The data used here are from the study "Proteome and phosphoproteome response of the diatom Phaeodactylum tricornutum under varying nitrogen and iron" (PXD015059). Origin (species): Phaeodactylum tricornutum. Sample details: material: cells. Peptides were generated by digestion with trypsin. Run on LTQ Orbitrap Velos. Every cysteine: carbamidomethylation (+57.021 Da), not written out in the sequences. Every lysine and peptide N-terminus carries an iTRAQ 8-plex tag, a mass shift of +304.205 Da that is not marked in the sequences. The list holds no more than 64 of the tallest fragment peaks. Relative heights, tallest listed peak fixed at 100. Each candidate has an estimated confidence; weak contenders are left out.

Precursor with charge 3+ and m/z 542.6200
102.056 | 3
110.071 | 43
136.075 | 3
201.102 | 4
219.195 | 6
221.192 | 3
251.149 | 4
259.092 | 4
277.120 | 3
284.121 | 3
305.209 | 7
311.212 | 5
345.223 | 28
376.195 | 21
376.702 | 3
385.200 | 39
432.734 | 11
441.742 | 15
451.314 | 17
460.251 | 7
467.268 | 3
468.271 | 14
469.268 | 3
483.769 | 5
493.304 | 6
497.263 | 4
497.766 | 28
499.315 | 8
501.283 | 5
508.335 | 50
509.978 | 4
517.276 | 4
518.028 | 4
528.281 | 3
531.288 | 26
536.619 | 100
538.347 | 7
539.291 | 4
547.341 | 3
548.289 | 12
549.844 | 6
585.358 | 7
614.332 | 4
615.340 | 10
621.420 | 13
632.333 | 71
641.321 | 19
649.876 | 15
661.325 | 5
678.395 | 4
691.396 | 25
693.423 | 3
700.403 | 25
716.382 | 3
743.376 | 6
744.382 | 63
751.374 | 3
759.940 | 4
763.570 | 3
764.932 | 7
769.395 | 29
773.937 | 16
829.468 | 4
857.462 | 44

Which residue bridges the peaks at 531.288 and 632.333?
Subtraction gives 101.045, which matches the residue mass of threonine (T) (101.048).

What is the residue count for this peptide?
Its length is 11 residues.

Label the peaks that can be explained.
p-H2O^3 at 536.619, y6 at 632.333, b3 at 744.382, b4 at 857.462, H immonium at 110.071, y7^2 at 385.200, y7 at 769.395, b5^2 at 497.766, y3 at 345.223, y5 at 531.288, y7-H2O^2 at 376.195, b8^2 at 641.321, y8^2 at 441.742, b1 at 468.271, b6^2 at 548.289, y8-H2O^2 at 432.734, b2 at 615.340, y4 at 460.251, intact tag at 305.209, b6-H2O^2 at 539.291, int. IH at 251.149, a4 at 829.468, y9-H2O^2 at 497.263, a3 at 716.382, Y immonium at 136.075, y7-H2O at 751.374, E immonium at 102.056

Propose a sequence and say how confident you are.
YFEIHTADLGR
P(correct): 99%

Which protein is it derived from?
Annexin (PHATR_44109, B5Y5D4), residues 137 to 147.

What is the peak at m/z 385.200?
What appears at m/z 385.200 is y7^2, namely the last 7 residues (HTADLGR), charge 2+.

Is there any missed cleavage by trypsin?
No missed cleavages.

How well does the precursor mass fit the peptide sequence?
Calc. m/z 542.6245, error -8.3 ppm.